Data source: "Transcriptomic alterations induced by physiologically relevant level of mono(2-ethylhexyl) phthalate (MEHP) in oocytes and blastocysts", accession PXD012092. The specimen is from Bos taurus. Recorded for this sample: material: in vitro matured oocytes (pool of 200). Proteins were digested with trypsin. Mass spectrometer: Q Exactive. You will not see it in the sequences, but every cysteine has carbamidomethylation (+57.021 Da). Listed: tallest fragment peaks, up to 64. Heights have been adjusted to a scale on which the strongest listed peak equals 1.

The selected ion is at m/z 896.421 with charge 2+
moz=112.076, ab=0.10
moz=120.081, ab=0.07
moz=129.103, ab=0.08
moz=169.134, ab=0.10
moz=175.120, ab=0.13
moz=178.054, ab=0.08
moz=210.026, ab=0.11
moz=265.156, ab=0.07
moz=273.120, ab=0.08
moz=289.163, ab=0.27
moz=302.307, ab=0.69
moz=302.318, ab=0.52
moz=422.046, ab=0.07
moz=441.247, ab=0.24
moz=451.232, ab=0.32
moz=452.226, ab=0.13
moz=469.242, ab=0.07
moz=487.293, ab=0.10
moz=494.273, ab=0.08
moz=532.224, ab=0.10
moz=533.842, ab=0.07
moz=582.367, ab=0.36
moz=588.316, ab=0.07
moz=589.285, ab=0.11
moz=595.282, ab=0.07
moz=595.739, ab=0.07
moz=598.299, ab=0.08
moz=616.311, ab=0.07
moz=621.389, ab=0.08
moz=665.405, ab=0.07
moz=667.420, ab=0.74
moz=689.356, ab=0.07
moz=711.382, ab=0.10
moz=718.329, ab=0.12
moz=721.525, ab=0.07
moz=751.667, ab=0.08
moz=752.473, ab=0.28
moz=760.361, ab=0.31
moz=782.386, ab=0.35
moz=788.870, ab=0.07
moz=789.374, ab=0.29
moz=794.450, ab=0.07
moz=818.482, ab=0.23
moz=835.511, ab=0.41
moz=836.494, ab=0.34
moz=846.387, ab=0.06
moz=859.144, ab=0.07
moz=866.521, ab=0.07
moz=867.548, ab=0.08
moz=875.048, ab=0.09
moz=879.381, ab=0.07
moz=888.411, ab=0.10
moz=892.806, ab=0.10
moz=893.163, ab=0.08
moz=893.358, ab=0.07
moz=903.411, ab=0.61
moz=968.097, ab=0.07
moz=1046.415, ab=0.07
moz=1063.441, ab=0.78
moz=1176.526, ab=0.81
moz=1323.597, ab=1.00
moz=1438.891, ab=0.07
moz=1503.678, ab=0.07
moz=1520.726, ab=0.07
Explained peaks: y1 (175.120), y2 (289.163), y3 (452.226), y4 (589.285), y5 (718.329), y6 (846.387), y7 (903.411), y8 (1063.441), y8²⁺ (532.224), y9 (1176.526), y10 (1323.597), y12²⁺ (760.361), y13²⁺ (788.870), b4 (273.120), b6 (469.242), b7 (616.311), b14 (1503.678), y8-NH3 (1046.415), b6-H2O (451.232), b7-H2O (598.299), b8-H2O (711.382), a6 (441.247), a7 (588.316), imm. F (120.081)
Leading candidate: AGSGPVFLCGQEHYNR, 0.99
Chemical formula: C77H114N24O24S; Calculated mass: 1790.8159 Da; Intensity explained: 47%; Bonds covered: 12 of 15; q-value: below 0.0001; Protein: Nucleoplasmin-2 (NPM2, D2DSG3); Location: 107-122; Order not fixed by the main ion series: A1-S3, P5-V6